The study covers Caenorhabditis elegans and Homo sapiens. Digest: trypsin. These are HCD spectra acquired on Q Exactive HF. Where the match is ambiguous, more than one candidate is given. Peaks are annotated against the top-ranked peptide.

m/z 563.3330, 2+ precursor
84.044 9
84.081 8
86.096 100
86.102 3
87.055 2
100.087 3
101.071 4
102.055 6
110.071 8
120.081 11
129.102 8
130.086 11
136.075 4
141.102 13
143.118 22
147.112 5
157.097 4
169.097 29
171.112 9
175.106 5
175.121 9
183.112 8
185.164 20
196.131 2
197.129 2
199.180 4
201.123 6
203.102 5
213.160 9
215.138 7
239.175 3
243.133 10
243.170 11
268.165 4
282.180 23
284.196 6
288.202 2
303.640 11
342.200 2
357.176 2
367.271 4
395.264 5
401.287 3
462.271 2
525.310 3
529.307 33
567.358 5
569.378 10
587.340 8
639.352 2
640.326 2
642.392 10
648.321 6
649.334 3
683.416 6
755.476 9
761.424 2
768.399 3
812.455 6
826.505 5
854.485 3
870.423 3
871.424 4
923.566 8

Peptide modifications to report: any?
No, there is none to report.

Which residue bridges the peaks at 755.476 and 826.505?
The observed gap, 71.029, agrees with the residue mass of alanine (A), 71.037.

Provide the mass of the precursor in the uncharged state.
The value is 1124.651 Da, the product of (m/z − 1.00728) and 2.

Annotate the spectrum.
175.121,y1 +R
529.307,y5
642.392,y6 +L
755.476,y7 +L
826.505,y8 +A
923.566,y9 +P
203.102,b2 +TT
175.106,a2
282.180,int. PAL
395.264,int. PALL
86.096,imm. L/I

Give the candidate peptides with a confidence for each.
#1 TTPALLPLSGR, probability 0.99

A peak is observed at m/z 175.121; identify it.
m/z 175.121 is identified as y1, representing the last residue (R), charge 1+.

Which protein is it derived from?
Mannosyl-oligosaccharide 1,2-alpha-mannosidase IB (MAN1A2, O60476, Homo sapiens), residues 2 to 12.